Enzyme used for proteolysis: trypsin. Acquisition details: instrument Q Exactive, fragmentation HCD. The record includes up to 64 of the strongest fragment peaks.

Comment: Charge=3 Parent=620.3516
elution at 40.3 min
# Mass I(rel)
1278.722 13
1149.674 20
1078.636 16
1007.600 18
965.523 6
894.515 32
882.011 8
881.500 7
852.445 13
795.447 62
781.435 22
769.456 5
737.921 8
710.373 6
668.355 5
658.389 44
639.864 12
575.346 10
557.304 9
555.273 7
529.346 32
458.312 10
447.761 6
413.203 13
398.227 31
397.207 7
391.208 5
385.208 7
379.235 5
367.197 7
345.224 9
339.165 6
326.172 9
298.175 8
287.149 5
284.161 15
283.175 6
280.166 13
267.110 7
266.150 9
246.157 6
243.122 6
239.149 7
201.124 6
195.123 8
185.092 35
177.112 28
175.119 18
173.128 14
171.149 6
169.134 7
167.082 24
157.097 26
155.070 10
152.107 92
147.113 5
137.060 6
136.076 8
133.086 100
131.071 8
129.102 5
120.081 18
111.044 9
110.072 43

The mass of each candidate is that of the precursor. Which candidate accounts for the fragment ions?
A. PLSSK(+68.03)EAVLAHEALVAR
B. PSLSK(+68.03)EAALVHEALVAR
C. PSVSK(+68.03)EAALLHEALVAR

Answer: B
How many b and y ions does each candidate match? 20 for A, 26 for B and 11 for C.

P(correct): 99%
Peak identities: 175.12 (y1+), 246.16 (y2+), 345.22 (y3+), 458.31 (y4+), 529.35 (y5+), 658.39 (y6+), 795.45 (y7+), 398.23 (y7++), 894.52 (y8+), 447.76 (y8++), 1007.60 (y9+), 1078.64 (y10+), 1149.67 (y11+), 575.35 (y11++), 1278.72 (y12+), 639.86 (y12++), 737.92 (y13++), 781.44 (y14++), 881.50 (y16++), 185.09 (b2+), 298.18 (b3+), 385.21 (b4+), 710.37 (b6+), 391.21 (b7++), 852.45 (b8+), 965.52 (b9+), 167.08 (b2-H2O+), 280.17 (b3-H2O+), 367.20 (b4-H2O+), 157.10 (a2+), 173.13 (SL-CO internal), 201.12 (SL internal), 266.15 (SK(+68.03)-H2O internal), 267.11 (HE internal), 284.16 (SK(+68.03) internal), 326.17 (K(+68.03)E internal), 397.21 (K(+68.03)EA internal), 413.20 (SK(+68.03)E internal), 110.07 (Imm-H)